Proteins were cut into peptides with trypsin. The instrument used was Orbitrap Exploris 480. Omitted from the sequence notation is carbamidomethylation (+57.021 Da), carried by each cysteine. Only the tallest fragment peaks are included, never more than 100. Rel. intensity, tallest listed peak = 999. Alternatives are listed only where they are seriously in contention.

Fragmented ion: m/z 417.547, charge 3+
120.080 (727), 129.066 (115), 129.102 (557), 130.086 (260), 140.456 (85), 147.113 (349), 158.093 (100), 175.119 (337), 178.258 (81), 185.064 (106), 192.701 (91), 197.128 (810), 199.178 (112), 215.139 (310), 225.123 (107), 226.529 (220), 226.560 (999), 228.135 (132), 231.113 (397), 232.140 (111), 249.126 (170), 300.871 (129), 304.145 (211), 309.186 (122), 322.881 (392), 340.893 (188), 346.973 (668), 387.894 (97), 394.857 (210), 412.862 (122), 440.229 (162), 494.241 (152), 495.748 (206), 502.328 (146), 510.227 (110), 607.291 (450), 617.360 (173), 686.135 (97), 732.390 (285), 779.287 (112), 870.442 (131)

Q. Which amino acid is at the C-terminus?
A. The residue is lysine (K).

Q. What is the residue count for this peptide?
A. It has 10 residues.

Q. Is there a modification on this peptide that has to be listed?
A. The answer is no.

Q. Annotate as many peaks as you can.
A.
120.080,imm F
129.102,y1-H2O+
130.086,y1-NH3+
147.113,y1+
215.139,a2+
225.123,b2-H2O+
309.186,y5++
440.229,y7++
495.748,y8-H2O++
502.328,y4+
617.360,y5+
732.390,y6+

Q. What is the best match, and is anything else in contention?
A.
1. ELEFDDQKVK: 99%

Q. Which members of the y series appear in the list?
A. y1, y4, y5, y6 and y7.

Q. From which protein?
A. Metalloprotease (FOMPIDRAFT_159018, S8FVW8, Fomitopsis schrenkii), residues 429 to 438.